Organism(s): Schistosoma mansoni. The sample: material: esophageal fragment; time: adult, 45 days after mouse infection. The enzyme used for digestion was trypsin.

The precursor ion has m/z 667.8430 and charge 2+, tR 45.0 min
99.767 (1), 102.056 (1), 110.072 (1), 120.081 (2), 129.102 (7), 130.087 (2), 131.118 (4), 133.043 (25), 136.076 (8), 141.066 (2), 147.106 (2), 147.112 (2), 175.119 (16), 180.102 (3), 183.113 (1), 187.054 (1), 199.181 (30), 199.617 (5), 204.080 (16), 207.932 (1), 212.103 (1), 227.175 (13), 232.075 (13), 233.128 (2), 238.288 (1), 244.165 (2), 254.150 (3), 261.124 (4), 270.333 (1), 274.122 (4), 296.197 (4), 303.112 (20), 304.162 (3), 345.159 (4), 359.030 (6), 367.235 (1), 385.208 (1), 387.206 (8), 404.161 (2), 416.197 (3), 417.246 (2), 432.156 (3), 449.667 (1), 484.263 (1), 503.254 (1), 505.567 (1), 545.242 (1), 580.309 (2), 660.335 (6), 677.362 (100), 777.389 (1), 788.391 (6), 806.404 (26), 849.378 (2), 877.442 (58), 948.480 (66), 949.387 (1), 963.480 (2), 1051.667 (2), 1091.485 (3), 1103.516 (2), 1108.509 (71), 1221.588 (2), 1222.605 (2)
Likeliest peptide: ILC(+57.02)AAEPYIER
How sure: 99%
Lower-ranked matches: none found
Molecular formula: C59H95N15O18S
Error: +1.1 ppm
Intensity explained: 87%
Bonds covered: 10 of 10
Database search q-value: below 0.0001
Taxon: Schistosoma mansoni
Precursor neutral mass: 1333.671 Da
Explained peaks: y5 677.362, y9 1108.509, y8 948.480, y7 877.442, a2 199.181, y6 806.404, C(cam) immonium 133.043, int C(+57.02)AA 303.112, int C(+57.02)A-CO 204.080, y1 175.119, b2 227.175, int C(+57.02)A 232.075, b3 387.206, Y immonium 136.076, y5-NH3 660.335, y6-H2O 788.391, int LC(+57.02) 274.122, int LC(+57.02)A 345.159, int PY 261.124, int C(+57.02)AAE 432.156, y2 304.162, int LC(+57.02)AA 416.197, y9-NH3 1091.485, int PY-CO 233.128, y3 417.246, y4 580.309, y10 1221.588, E immonium 102.056